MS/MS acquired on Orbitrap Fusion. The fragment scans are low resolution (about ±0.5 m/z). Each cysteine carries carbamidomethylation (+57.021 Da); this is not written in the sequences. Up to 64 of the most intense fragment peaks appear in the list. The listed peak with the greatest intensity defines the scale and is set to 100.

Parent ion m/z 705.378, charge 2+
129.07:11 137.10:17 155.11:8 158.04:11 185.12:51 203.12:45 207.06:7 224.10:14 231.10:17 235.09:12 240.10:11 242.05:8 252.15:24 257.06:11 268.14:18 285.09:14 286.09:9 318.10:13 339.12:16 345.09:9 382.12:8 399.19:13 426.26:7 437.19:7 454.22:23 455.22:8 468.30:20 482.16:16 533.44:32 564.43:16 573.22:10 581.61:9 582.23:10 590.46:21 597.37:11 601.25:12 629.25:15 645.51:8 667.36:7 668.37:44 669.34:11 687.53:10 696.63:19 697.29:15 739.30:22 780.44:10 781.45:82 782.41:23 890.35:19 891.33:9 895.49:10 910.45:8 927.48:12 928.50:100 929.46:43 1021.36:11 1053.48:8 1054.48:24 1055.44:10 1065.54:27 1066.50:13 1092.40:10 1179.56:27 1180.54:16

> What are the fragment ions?
y7 928.50; y6 781.45; y1 185.12; a2 203.12; y5 668.37; y7 13C 929.46; y8^2 533.44; y9 1179.56; y8 1065.54; a4 454.22; y6 13C 782.41; y9^2 590.46; y3 468.30; precursor-H2O^2 696.63; b2 231.10; y9 13C 1180.54; b4 482.16; b5 629.25; y8 13C 1066.50; a5 601.25; y5 13C 669.34; y4 597.37; b3 345.09; y7-H2O 910.45

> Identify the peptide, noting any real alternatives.
1. MVNHFIAEFK[Label:13C(6)15N(2)]R[Label:13C(6)15N(4)]: 0.99

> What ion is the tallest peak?
m/z: 928.50 | Ion: y7 | Description: the last 7 residues (FIAEFKR), charge 1+

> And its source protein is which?
Heat shock cognate 71 kDa protein (HSPA8, P11142), residues 237 to 247.

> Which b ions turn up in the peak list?
b2, b3, b4 and b5.